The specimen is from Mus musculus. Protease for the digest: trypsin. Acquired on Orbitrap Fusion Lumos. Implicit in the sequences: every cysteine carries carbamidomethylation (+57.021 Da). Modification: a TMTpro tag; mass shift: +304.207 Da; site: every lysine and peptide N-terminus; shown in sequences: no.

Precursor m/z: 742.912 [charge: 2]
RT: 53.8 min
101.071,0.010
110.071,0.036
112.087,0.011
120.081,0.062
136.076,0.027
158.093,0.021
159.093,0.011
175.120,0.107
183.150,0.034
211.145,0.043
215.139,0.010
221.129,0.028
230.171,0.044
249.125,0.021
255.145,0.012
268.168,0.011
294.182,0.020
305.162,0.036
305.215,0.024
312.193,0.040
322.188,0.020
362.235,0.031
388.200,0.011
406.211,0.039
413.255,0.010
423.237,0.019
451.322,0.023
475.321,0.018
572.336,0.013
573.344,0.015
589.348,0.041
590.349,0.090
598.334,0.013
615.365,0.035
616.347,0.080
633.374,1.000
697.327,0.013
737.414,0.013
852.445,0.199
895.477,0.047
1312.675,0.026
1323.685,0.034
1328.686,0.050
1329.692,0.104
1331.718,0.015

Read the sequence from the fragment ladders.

The precursor is at m/z 742.912, its charge is 2+, and its neutral mass is 1483.809 Da.

y ladder from the C-terminus, baseline water + proton = 19.018:
y1 175.120: +156.102 = R
y2 322.188: +147.068 = F
y3 423.237: +101.049 = T
y5 633.374: +210.137 = a mass that would fit L/I + P
y7 895.477: +262.103 = a mass that would fit D + F
From the last y ion to the intact peptide (MH+): 589.34 = a mass that would fit E + R, or V + W, after taking off the terminal +304.21

Stepping through the b ions from the N-terminus, beginning from a proton (1.007):
b1 362.235: +361.228 = G with the terminal +304.21
b2 475.321: +113.086 = L/I
b3 590.349: +115.028 = D
b4 737.414: +147.065 = F
b5 852.445: +115.031 = D

Partial sequence: GLDFD[210.137]TFR. Any L could be I.

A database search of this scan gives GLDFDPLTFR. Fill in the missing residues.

PL weighs 210.137, for the gap of 210.137.
Peptide mass: 1483.800 Da (calculated).

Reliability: confident
Assigned peaks: 112.087 = Imm-R-NH3, 120.081 = Imm-F, 158.093 = y1-NH3, 175.120 = y1, 183.150 = int PL-CO, 211.145 = int PL, 215.139 = int LT, 221.129 = int TF-CO, 249.125 = int TF, 294.182 = int PLT-H2O, 305.162 = y2-NH3, 305.215 = tag ion, 312.193 = int PLT, 322.188 = y2, 362.235 = b1, 406.211 = y3-NH3, 423.237 = y3, 475.321 = b2, 572.336 = b3-H2O, 590.349 = b3, 615.365 = y5-H2O, 616.347 = y5-NH3, 633.374 = y5, 737.414 = b4, 852.445 = b5, 895.477 = y7